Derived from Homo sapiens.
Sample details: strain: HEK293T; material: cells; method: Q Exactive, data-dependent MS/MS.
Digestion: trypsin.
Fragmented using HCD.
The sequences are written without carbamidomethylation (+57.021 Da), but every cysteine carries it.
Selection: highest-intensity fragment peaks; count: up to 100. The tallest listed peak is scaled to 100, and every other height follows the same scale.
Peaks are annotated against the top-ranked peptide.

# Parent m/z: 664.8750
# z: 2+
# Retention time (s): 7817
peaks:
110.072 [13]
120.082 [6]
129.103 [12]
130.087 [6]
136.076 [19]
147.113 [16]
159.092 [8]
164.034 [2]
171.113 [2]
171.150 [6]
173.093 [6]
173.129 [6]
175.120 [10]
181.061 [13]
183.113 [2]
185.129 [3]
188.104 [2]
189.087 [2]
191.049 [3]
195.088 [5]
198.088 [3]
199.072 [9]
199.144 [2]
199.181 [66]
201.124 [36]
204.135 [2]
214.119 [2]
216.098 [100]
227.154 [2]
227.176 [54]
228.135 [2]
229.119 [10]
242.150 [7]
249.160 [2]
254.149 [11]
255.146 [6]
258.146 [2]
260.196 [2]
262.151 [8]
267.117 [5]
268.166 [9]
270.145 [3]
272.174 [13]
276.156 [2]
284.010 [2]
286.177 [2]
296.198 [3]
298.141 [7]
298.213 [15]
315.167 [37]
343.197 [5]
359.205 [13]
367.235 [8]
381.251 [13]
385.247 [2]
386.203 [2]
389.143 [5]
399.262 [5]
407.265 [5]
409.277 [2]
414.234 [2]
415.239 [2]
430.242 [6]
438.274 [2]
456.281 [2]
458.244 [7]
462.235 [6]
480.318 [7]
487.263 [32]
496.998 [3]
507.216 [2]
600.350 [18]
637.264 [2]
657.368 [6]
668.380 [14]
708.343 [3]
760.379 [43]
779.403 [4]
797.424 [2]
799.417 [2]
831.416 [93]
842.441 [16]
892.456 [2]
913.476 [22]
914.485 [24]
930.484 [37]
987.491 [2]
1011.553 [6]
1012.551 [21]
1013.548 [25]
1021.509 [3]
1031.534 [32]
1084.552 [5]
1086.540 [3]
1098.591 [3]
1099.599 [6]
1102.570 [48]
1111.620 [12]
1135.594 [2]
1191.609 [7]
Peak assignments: int(GAS) at 216.098, y8 at 831.416, a2 at 199.181, b2 at 227.176, y11 at 1102.570, y7 at 760.379, y9 at 930.484, int(TV) at 201.124, y5 at 487.263, y10 at 1031.534, y6 at 600.350, b3 at 298.213, b4-H2O at 381.251, y2 at 272.174, y3 at 359.205, y1 at 175.120, int(LAT-H2O) at 268.166, b5-H2O at 480.318, int(LGA) at 242.150, y2-NH3 at 255.146, int(TV-CO) at 173.129, int(AT) at 173.093, y4 at 430.242, b4 at 399.262, int(ATVA) at 343.197, y11-H2O at 1084.552, int(LA) at 185.129, int(GAS-H2O) at 198.088, int(LAT) at 286.177, int(TV-H2O) at 183.113, int(VA) at 171.113, int(LATV) at 385.247
Interpretation: LLATVACLGASPR - near certain, 99%
Modified residues: only the fixed ones | Chemical formula: C57H101N17O17S | Monoisotopic mass: 1327.7282 Da | Intensity explained: 61% | From protein: Zinc finger FYVE domain-containing protein 26 (ZFYVE26, Q68DK2) | Residues: 1314-1326 | Organism: Homo sapiens | Precursor neutral mass: 1327.735 Da | Order taken from the database: none